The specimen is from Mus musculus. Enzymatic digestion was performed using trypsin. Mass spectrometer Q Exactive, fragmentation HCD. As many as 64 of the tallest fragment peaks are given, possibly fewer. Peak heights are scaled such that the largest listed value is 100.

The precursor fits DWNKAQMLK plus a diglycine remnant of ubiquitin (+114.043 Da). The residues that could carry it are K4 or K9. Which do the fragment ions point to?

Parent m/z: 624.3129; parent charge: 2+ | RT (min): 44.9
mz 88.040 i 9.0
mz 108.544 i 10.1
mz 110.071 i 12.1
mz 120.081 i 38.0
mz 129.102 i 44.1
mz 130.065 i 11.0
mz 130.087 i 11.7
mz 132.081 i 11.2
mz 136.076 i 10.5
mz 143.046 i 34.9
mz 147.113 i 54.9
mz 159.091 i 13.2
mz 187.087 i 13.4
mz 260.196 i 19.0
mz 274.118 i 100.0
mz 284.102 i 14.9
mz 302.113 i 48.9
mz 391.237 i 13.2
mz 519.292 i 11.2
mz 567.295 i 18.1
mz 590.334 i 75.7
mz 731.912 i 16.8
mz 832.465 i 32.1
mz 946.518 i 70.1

The ions y1 at 147.113, y2 at 260.196 and y5 at 590.334 fit K4 and not K9. So it is K4: DWNK[GG]AQMLK.

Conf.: high, 99%
Peak labels: 88.040 -> a1, 129.102 -> y1-H2O, 130.087 -> y1-NH3, 147.113 -> y1, 159.091 -> imm W, 260.196 -> y2, 274.118 -> a2, 284.102 -> b2-H2O, 302.113 -> b2, 391.237 -> y3, 519.292 -> y4, 590.334 -> y5, 832.465 -> y6, 946.518 -> y7